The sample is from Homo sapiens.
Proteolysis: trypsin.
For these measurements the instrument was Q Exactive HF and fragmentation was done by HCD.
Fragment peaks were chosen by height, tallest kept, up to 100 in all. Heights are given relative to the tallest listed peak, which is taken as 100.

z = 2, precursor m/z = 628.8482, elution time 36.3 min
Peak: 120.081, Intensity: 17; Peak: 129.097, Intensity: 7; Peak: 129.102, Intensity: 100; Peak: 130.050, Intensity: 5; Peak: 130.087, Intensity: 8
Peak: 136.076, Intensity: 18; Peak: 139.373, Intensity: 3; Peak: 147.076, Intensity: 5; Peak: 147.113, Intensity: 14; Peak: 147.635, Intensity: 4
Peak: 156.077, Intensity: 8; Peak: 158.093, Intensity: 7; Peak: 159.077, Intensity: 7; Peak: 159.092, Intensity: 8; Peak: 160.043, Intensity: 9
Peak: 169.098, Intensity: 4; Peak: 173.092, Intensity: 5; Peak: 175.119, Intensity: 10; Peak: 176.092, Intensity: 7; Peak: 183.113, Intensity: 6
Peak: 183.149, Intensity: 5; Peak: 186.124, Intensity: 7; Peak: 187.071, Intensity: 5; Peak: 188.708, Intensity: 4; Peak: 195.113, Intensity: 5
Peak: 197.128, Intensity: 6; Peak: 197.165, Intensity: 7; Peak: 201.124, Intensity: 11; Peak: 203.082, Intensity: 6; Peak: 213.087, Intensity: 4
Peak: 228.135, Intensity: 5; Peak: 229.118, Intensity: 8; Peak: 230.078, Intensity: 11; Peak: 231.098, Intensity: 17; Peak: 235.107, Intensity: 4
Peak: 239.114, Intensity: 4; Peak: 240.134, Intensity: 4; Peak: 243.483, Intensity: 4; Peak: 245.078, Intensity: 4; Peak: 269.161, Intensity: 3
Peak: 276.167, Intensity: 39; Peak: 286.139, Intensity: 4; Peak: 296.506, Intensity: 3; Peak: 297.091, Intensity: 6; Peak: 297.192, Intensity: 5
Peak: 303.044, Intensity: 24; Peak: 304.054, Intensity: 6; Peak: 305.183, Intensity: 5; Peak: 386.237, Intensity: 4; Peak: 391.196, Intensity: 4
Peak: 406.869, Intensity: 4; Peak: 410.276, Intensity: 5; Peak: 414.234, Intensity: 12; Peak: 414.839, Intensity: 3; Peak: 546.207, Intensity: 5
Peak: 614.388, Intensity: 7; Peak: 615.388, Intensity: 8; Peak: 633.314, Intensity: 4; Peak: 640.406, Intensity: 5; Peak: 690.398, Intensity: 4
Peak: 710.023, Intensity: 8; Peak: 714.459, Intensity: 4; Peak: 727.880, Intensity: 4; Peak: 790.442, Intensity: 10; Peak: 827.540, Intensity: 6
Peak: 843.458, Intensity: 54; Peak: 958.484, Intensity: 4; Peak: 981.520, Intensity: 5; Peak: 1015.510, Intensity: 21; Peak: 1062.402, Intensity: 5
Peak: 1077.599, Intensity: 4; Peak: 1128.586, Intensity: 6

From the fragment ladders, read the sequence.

The precursor ion at m/z 628.8482 carries charge 2+, so its neutral mass is 1255.682 Da.

y-ion series, C-terminus onward, starting at 19.018 (water plus a proton):
y1 175.119: +156.101 = R
y2 276.167: +101.048 = T
y3 391.196: +115.029 = D
y5 633.314: +242.118 = a mass that would fit E + L/I, or K + N, or N + Q
y7 843.458: +210.144 = a mass that would fit L/I + P
y8 958.484: +115.026 = D
y9 1015.510: +57.026 = G
y10 1128.586: +113.076 = L/I
End of the y ladder to MH+: 128.10 = K

The b-ion series, read from the N-terminus, with a start of 1.007 (one proton):
b? 414.234: +413.227 = an unread stretch
b? 981.520: +567.286 = an unread stretch
MH+ less water exceeds the last b ion by 257.16, corresponding to a mass that would fit R + T

Combined: KLGD(210.144 Da)(242.118 Da)DTR. These steps give only the mass of each gap. Read L as L or I.

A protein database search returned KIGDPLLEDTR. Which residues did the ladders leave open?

PL accounts for the 210.144 gap (calc. 210.137).
LE accounts for the 242.118 gap (calc. 242.127).
Peptide mass: 1255.677 Da (calculated).

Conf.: firm, 99%
Fragment matches: y1-NH3 158.093 | y1 175.119 | y2 276.167 | internal IGD 286.139 | a4 386.237 | y3 391.196 | b4 414.234 | y5 633.314 | y7 843.458 | y8 958.484 | b9 981.520 | y9 1015.510 | y10 1128.586